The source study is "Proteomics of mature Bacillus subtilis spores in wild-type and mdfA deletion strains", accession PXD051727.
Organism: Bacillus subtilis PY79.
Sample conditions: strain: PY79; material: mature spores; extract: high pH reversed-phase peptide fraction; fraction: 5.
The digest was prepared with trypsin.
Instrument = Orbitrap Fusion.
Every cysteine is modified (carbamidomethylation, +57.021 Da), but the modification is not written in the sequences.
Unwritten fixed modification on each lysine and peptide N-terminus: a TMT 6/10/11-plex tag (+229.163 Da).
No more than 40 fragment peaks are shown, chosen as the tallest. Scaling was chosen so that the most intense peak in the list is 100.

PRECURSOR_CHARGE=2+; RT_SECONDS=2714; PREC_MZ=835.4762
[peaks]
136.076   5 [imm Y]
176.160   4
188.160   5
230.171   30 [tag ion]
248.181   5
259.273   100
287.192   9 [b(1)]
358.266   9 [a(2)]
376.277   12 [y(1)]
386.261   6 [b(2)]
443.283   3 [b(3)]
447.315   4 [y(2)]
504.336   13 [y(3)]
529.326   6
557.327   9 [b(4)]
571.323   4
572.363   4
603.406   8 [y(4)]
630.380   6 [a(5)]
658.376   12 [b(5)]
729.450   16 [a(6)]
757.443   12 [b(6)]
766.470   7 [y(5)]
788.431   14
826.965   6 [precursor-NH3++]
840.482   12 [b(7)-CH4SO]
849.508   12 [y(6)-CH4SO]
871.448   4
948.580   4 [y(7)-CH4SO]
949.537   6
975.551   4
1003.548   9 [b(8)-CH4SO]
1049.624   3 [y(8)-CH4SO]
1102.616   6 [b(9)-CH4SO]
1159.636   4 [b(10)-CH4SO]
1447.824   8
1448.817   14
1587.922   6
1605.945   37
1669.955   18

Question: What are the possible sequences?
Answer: GVGNTVM[+15.9949]YVGAK
Estimated confidence: 0.90

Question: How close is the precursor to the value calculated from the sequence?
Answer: Using the theoretical m/z of 835.4710, one obtains an error of +6.2 ppm.

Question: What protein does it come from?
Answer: Phosphoribosylformylglycinamidine synthase subunit PurL (purL, P12042), residues 206 to 217.